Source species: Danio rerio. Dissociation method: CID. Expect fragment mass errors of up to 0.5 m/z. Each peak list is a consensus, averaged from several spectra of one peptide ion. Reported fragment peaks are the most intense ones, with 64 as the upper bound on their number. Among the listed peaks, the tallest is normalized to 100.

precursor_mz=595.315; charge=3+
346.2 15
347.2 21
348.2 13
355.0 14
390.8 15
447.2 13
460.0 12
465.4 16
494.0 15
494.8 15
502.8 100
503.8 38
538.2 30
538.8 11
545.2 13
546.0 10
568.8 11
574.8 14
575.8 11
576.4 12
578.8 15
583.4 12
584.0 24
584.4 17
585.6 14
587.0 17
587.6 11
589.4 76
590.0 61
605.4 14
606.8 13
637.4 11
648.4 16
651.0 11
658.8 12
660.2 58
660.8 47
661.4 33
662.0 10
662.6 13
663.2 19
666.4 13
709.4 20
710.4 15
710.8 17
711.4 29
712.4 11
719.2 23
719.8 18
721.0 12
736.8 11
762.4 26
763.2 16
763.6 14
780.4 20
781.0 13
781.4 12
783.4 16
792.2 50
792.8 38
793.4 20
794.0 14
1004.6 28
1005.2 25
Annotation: 502.8 (y9^2); 589.4 (prec-H2O^3); 660.2 (y12^2); 792.2 (y14^2); 538.2 (y10^2); 1004.6 (y9); 762.4 (b7-H2O); 347.2 (y3); 780.4 (b7); 709.4 (b6); 465.4 (b4); 447.2 (b4-H2O)
Plausible peptides:
* VTYTPM(ox)APGNYLISIK: almost certain, 99%
PTMs: oxidation on M6; Monoisotopic mass: 1782.9226 Da; Share of listed intensity explained: 34%; Residues the ladder does not order: V1-T2, Y3-T4, P5-M6, P8-I13, S14-K16